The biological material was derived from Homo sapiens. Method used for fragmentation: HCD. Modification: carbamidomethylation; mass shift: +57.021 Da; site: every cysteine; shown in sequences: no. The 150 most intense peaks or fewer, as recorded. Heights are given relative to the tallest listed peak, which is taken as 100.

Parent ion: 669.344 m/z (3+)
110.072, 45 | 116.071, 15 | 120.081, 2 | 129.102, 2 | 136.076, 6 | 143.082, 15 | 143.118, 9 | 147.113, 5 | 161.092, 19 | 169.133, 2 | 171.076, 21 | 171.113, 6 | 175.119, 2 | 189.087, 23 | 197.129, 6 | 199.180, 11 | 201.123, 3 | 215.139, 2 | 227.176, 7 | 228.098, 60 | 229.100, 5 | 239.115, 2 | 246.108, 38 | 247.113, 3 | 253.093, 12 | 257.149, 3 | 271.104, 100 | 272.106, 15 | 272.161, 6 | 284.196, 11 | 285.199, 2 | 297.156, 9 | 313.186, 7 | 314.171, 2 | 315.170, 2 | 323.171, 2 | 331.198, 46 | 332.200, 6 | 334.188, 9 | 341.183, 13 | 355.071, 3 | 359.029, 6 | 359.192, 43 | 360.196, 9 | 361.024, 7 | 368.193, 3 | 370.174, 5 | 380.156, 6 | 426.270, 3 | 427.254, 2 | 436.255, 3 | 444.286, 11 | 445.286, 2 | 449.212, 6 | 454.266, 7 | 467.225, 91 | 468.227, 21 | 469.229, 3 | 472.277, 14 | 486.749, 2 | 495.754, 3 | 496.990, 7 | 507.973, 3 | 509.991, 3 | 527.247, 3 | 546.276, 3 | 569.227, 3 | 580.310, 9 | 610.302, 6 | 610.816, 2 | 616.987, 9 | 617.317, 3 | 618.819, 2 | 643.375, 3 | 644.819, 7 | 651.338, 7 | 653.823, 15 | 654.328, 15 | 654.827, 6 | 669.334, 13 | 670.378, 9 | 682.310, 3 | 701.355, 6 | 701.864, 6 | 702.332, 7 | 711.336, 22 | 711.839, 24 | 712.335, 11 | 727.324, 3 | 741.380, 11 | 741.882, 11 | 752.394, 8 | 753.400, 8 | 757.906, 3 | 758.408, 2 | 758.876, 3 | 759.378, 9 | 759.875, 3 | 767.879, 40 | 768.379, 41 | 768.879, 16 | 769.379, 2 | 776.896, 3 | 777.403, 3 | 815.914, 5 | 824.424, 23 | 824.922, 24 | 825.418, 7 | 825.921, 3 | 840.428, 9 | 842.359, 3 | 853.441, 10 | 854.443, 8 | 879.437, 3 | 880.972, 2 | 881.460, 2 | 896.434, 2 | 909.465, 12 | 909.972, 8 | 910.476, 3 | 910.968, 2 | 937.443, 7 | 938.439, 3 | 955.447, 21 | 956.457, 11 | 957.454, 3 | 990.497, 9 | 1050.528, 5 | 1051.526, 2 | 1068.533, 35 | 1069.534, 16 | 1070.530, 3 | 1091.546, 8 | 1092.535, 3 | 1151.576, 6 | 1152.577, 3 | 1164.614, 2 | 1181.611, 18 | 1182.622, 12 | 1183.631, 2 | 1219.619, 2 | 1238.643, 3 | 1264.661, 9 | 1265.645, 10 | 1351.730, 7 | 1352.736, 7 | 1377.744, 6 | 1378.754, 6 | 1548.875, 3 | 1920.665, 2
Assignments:
* 110.072 = Imm-H
* 143.118 = internal GL-CO
* 161.092 = a(2)+
* 169.133 = internal PV-CO
* 171.076 = b(2)-H2O+
* 171.113 = internal GL
* 189.087 = b(2)+
* 197.129 = internal PV
* 199.180 = internal LI-CO
* 227.176 = internal LI
* 228.098 = b(3)-H2O+
* 229.100 = b(3)-H2O+ 13C
* 239.115 = internal TH
* 246.108 = b(3)+
* 247.113 = b(3)+ 13C
* 253.093 = y(2)-H2O+
* 271.104 = y(2)+
* 272.106 = y(2)+ 13C
* 272.161 = internal TGL
* 284.196 = internal GLI
* 285.199 = internal GLI 13C
* 331.198 = a(4)+
* 332.200 = a(4)+ 13C
* 334.188 = internal PVH
* 341.183 = b(4)-H2O+
* 359.192 = b(4)+
* 360.196 = b(4)+ 13C
* 370.174 = y(3)+
* 449.212 = y(4)-H2O+
* 454.266 = b(5)-H2O+
* 467.225 = y(4)+
* 468.227 = y(4)+ 13C
* 469.229 = y(4)+ 13C2
* 472.277 = b(5)+
* 486.749 = y(9)-H2O++
* 495.754 = y(9)++
* 546.276 = y(10)++
* 580.310 = y(5)+
* 610.302 = y(12)++
* 618.819 = b(13)-H2O++
* 644.819 = y(13)-H2O++
* 653.823 = y(13)++
* 654.328 = y(13)++ 13C
* 654.827 = y(13)++ 13C2
* 702.332 = y(14)-H2O++
* 711.336 = y(14)++
* 711.839 = y(14)++ 13C
* 712.335 = y(14)++ 13C2
* 752.394 = y(7)+
* 753.400 = y(7)+ 13C
* 758.876 = y(15)-H2O++
* 767.879 = y(15)++
* 768.379 = y(15)++ 13C
* 768.879 = y(15)++ 13C2
* 769.379 = y(15)++ 13C3
* 824.424 = y(16)++
* 824.922 = y(16)++ 13C
* 825.418 = y(16)++ 13C2
* 825.921 = y(16)++ 13C3
* 853.441 = y(8)+
* 854.443 = y(8)+ 13C
* 909.465 = y(18)++
* 909.972 = y(18)++ 13C
* 910.476 = y(18)++ 13C2
* 990.497 = y(9)+
* 1091.546 = y(10)+
Match: STGLILDSGATHTTAIPVHD
Estimated confidence: very high, 99%
Monoisotopic mass: 2005.0116 Da; Explained intensity: 68%; Source protein: Actin-like protein 6A (ACTL6A, O96019)